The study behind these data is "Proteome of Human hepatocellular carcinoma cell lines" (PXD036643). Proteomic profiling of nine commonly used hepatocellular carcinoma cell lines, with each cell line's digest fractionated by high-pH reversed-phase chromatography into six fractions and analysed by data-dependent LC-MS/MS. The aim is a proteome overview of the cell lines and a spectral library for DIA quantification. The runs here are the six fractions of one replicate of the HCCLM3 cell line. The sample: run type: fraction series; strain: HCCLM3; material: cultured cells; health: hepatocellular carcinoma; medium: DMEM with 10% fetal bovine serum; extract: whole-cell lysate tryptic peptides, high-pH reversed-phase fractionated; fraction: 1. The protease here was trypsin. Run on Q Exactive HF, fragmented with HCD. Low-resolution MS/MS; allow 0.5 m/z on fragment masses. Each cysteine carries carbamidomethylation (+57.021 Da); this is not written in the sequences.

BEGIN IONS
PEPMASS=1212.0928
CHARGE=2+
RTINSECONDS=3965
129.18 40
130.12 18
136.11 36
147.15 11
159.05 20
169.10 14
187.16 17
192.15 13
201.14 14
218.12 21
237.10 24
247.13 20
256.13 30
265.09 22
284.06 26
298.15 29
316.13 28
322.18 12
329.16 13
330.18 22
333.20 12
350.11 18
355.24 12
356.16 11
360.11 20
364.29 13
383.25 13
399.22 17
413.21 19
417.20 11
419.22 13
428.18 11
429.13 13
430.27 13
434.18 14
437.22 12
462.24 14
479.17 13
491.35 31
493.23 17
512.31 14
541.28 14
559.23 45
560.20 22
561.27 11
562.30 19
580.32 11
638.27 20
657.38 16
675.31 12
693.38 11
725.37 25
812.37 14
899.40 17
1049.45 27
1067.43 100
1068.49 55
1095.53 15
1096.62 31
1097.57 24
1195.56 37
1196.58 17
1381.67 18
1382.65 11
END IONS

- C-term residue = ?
  K, that is, lysine.

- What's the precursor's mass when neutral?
  A neutral mass of 2422.171 Da follows from (m/z − 1.00728) × 2.

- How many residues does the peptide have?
  Residue count: 22.

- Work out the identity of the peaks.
  147.15 is y1, 218.12 is y2, 434.18 is y4, 491.35 is y5, 638.27 is y6, 725.37 is y7, 812.37 is y8, 899.40 is y9, 1067.43 is y11, 1195.56 is y12, 1381.67 is y14, 265.09 is b2, 493.23 is b4, 580.32 is b5, 693.38 is b6, 129.18 is y1-H2O, 201.14 is y2-NH3, 329.16 is y3-H2O, 330.18 is y3-NH3, 417.20 is y4-NH3, 1049.45 is y11-H2O, 247.13 is b2-H2O, 360.11 is b3-H2O, 562.30 is b5-H2O, 675.31 is b6-H2O, 237.10 is a2, 350.11 is a3, 159.05 is imm. W, 1068.49 is y11 M+1, 1196.58 is y12 M+1, 1382.65 is y14 M+1

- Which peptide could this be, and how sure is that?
    YTLDSLYWSVKPASSSFGSEAK - 99%

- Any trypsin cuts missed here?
  Missed sites: 0.

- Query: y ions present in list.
  y1, y2, y4, y5, y6, y7, y8, y9, y11, y12 and y14.

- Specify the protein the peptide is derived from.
  Ribosomal biogenesis protein LAS1L (LAS1L, Q9Y4W2), residues 530 to 551.